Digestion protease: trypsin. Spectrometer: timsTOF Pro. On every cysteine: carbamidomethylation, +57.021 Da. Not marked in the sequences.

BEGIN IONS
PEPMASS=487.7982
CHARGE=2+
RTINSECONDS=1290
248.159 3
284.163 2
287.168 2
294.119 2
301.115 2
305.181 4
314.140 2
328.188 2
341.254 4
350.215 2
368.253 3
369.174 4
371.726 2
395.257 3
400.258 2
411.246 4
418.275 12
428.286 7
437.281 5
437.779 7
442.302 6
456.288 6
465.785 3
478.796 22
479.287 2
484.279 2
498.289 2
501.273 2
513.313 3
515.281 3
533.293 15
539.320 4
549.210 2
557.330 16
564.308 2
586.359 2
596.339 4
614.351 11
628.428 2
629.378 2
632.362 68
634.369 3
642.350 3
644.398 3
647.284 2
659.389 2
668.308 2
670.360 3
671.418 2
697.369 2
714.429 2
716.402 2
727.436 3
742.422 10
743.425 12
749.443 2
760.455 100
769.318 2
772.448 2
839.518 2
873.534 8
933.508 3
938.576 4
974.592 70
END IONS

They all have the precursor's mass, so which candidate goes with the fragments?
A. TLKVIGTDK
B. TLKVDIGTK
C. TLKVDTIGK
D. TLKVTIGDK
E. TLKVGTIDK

B, namely TLKVDIGTK.

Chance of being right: 0.99
Peak annotations: 248.159 y2, 287.168 y3-H2O, 305.181 y3, 328.188 VDI internal, 341.254 LKV internal, 371.726 y7-H2O(2+), 400.258 y4-H2O, 442.302 b4, 478.796 p-H2O(2+), 479.287 p-NH3(2+), 515.281 y5-H2O, 533.293 y5, 539.320 b5-H2O, 557.330 b5, 614.351 y6-H2O, 632.362 y6, 727.436 b7, 743.425 y7-NH3, 760.455 y7, 873.534 y8, 974.592 p